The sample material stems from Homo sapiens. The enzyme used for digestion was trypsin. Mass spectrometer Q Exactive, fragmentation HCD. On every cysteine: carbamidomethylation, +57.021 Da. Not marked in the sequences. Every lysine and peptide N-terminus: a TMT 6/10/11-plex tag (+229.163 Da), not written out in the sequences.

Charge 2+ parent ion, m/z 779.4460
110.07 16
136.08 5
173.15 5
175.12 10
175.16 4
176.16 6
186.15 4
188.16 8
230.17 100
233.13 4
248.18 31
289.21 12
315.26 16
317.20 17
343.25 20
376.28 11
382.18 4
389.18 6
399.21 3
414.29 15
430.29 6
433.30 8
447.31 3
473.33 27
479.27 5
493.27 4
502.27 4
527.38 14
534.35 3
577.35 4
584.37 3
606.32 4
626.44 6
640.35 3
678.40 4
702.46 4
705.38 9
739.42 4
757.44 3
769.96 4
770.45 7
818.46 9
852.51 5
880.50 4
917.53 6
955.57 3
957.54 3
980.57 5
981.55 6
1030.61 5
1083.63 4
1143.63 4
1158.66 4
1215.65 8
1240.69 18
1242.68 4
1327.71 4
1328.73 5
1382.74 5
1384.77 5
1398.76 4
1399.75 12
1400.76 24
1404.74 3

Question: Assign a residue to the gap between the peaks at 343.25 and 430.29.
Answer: The step is 87.04; serine (S) has residue mass 87.03 and matches it.

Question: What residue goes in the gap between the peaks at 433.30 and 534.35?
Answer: The residue mass of threonine (T) is 101.05, which matches the gap of 101.05.

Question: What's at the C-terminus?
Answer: K, that is, lysine.

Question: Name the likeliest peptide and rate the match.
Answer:
  ISFTGSTTTGK: highly likely

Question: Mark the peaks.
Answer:
- 230.17: tag ion
- 315.26: a1
- 343.25: b1
- 376.28: y1
- 430.29: b2
- 433.30: y2
- 534.35: y3
- 678.40: b4
- 770.45: precursor-H2O++
- 880.50: y7
- 981.55: y8
- 1215.65: y10
Another precursor seems to contribute: SPYQLVLQHSR, 2+, precursor 778.94. Ions: y1 175.12, y3 399.21, y5 640.35, b4 705.38, y6 739.42, b5 818.46, y7 852.51, b6 917.53, y8 980.57, y9 1143.63, y10 1240.69